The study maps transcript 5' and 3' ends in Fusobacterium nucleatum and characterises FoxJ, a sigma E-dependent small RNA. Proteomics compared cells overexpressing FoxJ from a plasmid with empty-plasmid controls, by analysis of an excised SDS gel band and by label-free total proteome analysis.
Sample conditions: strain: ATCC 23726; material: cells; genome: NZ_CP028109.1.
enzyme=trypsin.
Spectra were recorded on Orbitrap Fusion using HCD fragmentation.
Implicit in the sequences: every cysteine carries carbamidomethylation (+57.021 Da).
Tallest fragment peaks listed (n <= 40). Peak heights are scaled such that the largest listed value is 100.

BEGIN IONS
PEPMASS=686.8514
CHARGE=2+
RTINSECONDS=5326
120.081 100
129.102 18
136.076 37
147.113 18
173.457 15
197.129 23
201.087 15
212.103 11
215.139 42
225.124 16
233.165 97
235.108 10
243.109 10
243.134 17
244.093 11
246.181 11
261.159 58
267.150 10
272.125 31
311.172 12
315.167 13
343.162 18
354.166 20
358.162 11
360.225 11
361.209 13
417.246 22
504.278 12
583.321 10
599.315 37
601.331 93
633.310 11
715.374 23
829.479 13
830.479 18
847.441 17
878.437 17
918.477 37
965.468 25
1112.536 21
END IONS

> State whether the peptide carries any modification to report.
None to report.

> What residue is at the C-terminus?
K, that is, lysine.

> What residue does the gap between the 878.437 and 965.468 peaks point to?
The match is serine (S): gap 87.031, residue mass 87.032.

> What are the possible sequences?
LFFSYNPSGVGGK (0.99)

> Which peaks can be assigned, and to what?
| m/z | ion |
|---|---|
| 120.081 | imm. F |
| 129.102 | y1-H2O |
| 136.076 | imm. Y |
| 147.113 | y1 |
| 212.103 | internal NP |
| 233.165 | a2 |
| 235.108 | internal FS |
| 261.159 | b2 |
| 360.225 | y4 |
| 417.246 | y5 |
| 504.278 | y6 |
| 583.321 | y7-H2O |
| 601.331 | y7 |
| 715.374 | y8 |
| 878.437 | y9 |
| 965.468 | y10 |
| 1112.536 | b10 |